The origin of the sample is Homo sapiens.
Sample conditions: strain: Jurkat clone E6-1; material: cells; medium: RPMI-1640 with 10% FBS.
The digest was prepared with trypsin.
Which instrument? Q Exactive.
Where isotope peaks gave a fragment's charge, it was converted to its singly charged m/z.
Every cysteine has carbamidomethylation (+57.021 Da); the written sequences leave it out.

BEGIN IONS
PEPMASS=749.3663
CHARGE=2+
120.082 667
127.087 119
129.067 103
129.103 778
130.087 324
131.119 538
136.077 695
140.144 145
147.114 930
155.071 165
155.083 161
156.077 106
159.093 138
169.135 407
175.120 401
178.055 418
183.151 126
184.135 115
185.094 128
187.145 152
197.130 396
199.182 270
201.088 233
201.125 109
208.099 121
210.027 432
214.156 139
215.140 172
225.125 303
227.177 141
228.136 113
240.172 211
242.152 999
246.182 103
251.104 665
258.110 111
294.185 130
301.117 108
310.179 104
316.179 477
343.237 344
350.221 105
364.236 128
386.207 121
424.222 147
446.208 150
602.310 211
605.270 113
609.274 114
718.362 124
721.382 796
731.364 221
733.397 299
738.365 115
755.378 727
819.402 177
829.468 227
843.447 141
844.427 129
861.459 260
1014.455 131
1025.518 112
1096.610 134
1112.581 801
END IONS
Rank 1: LQIEGSDPSFNYK, 99%
Modifications: none
Share of listed intensity explained: 35%
Measured neutral mass: 1496.718 Da
Order taken from the database: L1-Q2, I3-E4, G5-D7, P8-F10
Assignments:
ion	m/z
y(1)	147.11
y(2)	310.18
y(3)	424.22
y(6)	755.38
y(9)	1014.46
b(2)	242.15
y(1)-H2O	129.10
y(1)-NH3	130.09
b(2)-NH3	225.13
a(2)	214.16
PSFN internal	446.21
PSFNY internal	609.27
immonium F	120.08
immonium Y	136.08